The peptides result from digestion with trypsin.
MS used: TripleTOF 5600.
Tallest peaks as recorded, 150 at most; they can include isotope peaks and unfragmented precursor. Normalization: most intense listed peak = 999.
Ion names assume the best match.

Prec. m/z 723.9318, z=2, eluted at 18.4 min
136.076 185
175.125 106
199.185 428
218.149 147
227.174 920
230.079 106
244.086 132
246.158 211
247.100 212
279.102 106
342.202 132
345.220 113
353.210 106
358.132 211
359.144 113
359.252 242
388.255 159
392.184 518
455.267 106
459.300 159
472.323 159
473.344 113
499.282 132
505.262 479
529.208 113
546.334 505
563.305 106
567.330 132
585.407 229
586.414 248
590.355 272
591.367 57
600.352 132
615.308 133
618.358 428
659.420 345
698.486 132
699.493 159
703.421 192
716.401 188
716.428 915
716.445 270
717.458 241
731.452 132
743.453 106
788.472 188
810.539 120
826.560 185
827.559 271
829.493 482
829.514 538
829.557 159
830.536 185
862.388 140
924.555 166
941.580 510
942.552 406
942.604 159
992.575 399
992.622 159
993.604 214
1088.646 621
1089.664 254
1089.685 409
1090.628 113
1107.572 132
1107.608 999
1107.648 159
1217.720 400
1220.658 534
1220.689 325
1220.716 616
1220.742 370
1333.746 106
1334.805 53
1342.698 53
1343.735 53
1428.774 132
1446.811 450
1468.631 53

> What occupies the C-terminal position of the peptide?
Residue: lysine (K).

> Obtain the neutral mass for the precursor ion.
1445.849 Da, found by subtracting 1.00728 from the m/z and multiplying the difference by 2.

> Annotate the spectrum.
136.08: Imm-Y, 218.15: y(2), 227.17: b(2), 342.20: int LID, 388.26: y(4), 392.18: int IDY, 459.30: y(5), 505.26: int LIDY, 546.33: y(6), 590.36: a(5), 618.36: b(5), 659.42: y(7), 716.43: y(8), 829.51: y(9), 992.58: y(10), 1107.61: y(11), 1220.69: y(12), 1333.75: y(13)

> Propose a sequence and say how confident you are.
ILIDYLGLSAAVAK (almost certain, 99%)
Probably co-isolated: NDQFDQLLLLAR (2+), giving 230.08: b(2), 246.16: y(2), 472.32: y(4), 585.41: y(5), 941.58: y(8), 1088.65: y(9)